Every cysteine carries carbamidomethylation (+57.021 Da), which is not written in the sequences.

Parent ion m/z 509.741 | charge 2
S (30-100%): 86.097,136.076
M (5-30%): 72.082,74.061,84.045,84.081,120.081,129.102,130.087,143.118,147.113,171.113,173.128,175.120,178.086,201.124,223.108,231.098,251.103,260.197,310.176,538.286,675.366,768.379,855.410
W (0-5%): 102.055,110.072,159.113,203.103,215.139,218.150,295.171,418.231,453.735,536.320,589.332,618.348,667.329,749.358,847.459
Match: YSTEYDIK, 0.99
Modifications: none; Elemental formula: C46H67N9O17; Theoretical neutral mass: 1017.4655 Da; Intensity explained: 72%; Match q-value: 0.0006; Species: Giardia intestinalis; Precursor neutral mass: 1017.467 Da
Ions assigned: Imm-T 74.061; Imm-E-H2O 84.045; Imm-K-NH3 84.081; Imm-L/I 86.097; Imm-E 102.055; y1-H2O 129.102; y1-NH3 130.087; Imm-Y 136.076; y1 147.113; internal-TE-CO 203.103; a2 223.108; internal-TE 231.098; b2 251.103; y2 260.197; y4 538.286; y5 667.329; y6 768.379; y7 855.410

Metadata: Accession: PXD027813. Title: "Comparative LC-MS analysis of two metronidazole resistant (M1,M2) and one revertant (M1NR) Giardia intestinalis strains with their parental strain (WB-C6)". The sample was obtained from Giardia lamblia ATCC 50803. Proteomic comparison of two UV-mutagenesis-derived, in vitro selected metronidazole-resistant Giardia intestinalis lines (M1, M2) and a spontaneous sensitive revertant (M1NR) with their parental line WB-C6, to find changes underlying metronidazole resistance. Four replicates per line were grown without metronidazole; M1 was also grown with 20 µM metronidazole. Experimental condition: material: trophozoite cells; medium: TYI-S-33; strain: WB-C6; genotype: parental, metronidazole sensitive. Peptides were generated by digestion with trypsin. Precursors were fragmented using HCD; instrument: Q Exactive Plus.